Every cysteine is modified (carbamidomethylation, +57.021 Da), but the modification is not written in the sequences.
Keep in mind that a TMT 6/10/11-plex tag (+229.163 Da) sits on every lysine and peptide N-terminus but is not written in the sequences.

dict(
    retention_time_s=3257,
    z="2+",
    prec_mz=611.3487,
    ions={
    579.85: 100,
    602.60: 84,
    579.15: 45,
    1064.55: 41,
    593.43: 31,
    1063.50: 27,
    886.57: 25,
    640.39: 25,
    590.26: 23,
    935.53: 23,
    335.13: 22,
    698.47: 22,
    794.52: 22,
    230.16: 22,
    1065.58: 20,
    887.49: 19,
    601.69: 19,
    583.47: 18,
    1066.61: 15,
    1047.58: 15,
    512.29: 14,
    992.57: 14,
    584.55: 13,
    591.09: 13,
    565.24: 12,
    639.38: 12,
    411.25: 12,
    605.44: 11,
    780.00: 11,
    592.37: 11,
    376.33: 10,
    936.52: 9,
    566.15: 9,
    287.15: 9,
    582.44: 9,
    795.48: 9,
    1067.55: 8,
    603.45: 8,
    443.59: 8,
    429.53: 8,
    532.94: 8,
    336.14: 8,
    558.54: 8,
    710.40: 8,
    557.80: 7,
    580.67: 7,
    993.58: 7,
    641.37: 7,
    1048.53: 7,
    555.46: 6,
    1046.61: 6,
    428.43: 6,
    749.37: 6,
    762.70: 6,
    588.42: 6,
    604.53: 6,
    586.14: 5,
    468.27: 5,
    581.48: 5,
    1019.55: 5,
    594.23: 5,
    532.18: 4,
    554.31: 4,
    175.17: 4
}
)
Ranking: {"GPQAGPGPGVR": "almost certain, 99%"}
Modifications: only the fixed ones
Elemental formula: C50[13C]4H89N16[15N]O15
Precursor mass error: -0.0 ppm
Intensity explained: 32%
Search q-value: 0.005
Source protein: Wolframin (WFS1, O76024)
Position in protein: 45-55
Organism: Homo sapiens
Neutral mass: 1220.683 Da
Termini: one end was not made by the enzyme
Stretches of unproven order: P2-Q3, P6-G7, P8-V10
Peak labels:
y1 175.17
b1 287.15
y4-NH3 411.25
y4 428.43
b3 512.29
a4 555.46
y6-NH3 or b4-H2O 565.24
y6 582.44
b4 583.47
prec-H2O²⁺ 602.60
y7 639.38
b5 640.39
b5 13C 641.37
y8 710.40
b7 794.52
b7 13C 795.48
y10 935.53
y10 13C 936.52
a10 1019.55
b10 1047.58
b10 13C 1048.53

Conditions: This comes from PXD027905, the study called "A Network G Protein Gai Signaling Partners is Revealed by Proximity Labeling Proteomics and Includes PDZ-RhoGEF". This one is from Homo sapiens. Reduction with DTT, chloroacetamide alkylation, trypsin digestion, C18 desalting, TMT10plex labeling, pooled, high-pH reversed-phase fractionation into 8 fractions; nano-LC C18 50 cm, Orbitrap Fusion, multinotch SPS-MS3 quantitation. The proteins underwent trypsin digestion. The instrument was Orbitrap Fusion, and the fragmentation method was CID. Low-resolution MS/MS; allow 0.5 m/z on fragment masses.